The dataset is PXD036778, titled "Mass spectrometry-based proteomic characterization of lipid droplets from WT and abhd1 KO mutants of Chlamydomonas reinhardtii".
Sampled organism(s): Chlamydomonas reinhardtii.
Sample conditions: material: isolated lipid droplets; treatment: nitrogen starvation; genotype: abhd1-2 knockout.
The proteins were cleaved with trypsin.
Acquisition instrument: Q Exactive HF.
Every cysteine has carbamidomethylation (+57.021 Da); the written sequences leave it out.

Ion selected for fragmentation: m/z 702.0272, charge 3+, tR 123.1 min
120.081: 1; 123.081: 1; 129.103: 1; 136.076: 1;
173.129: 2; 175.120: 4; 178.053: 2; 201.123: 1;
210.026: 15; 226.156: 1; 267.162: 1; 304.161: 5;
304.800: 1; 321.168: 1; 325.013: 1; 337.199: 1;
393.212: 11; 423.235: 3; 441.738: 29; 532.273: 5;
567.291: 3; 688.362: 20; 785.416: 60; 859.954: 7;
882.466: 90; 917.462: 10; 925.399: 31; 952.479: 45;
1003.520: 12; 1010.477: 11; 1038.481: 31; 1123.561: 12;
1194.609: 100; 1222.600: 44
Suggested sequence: VTADWTGTAILAPPGVVEER plus a sodium ion in place of a proton (+21.982 Da), site not determined (confidence 0.40) or anything else (confidence 0.60)
Labelled peaks:
173.13 → a2
175.12 → y1
201.12 → b2
304.16 → y2
393.21 → y7^2
441.74 → y8^2
532.27 → y4
688.36 → y6
785.42 → y7
882.47 → y8
925.40 → b9
952.48 → y18^2
1038.48 → b10
1194.61 → a12
1222.60 → b12